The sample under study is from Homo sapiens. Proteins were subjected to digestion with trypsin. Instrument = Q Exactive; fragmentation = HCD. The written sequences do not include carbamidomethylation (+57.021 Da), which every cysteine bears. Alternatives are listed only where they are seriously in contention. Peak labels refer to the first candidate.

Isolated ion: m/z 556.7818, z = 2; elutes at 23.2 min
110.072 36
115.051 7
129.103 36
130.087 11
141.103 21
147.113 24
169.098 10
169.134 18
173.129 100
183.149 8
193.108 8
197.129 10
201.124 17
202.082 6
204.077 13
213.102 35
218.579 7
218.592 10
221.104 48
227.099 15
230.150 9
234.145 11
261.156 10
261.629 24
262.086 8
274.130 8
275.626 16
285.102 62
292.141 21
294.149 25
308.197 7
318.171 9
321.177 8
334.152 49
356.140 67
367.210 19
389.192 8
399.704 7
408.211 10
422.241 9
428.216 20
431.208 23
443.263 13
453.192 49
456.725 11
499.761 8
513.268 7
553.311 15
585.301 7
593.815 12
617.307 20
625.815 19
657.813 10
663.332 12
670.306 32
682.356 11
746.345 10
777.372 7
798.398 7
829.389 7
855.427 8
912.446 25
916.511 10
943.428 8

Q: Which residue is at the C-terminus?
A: The residue is lysine (K).

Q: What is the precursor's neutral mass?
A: In daltons, 1111.549, from (m/z − 1.00728) × 2.

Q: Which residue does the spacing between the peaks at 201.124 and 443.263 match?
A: Between the peaks lies a gap of 242.139, matching lysine (K) with a diglycine remnant of ubiquitin, for which the residue mass is 242.138.

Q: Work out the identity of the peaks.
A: y1 at 147.11, y2 at 234.15, y3 at 321.18, y4 at 408.21, y6 at 670.31, y7 at 912.45, y7^2+ at 456.73, y8^2+ at 513.27, b2 at 201.12, b3 at 443.26, y1-H2O at 129.10, y1-NH3 at 130.09, b7-H2O^2+ at 431.21, a2 at 173.13

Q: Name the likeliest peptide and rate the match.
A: SLK(gg)DFSSSK
Conf.: 99%

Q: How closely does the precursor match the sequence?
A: With a calculated m/z of 556.7828, the error comes to -1.7 ppm.

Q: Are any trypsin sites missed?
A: No missed cleavages.

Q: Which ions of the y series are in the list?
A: y1, y2, y3, y4, y6, y7 and y8.